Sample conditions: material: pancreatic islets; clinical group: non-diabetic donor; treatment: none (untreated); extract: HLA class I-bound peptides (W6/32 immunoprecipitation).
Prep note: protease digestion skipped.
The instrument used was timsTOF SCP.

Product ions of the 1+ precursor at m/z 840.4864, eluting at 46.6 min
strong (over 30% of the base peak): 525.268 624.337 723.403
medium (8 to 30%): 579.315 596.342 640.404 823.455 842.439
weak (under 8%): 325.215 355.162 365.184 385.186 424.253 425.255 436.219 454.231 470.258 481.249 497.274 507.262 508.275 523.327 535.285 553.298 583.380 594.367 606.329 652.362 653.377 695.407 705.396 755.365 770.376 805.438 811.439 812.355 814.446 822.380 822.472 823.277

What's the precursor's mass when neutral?
Taking the proton mass 1.00728 off the m/z and then multiplying by 1 gives 839.479 Da.

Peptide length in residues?
The peptide has 9 residues.

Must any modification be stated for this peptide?
No, none.

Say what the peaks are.
- 583.380: y6
- 640.404: y7 +G
- 355.162: b4
- 454.231: b5 +V
- 525.268: b6 +A
- 624.337: b7 +V
- 723.403: b8 +V
- 436.219: b5-H2O
- 507.262: b6-H2O
- 606.329: b7-H2O
- 705.396: b8-H2O
- 497.274: a6
- 596.342: a7
- 695.407: a8
- 822.472: precursor-H2O
- 823.455: precursor-NH3

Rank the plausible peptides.
AEGPVAVVV
Confidence: secure, 99%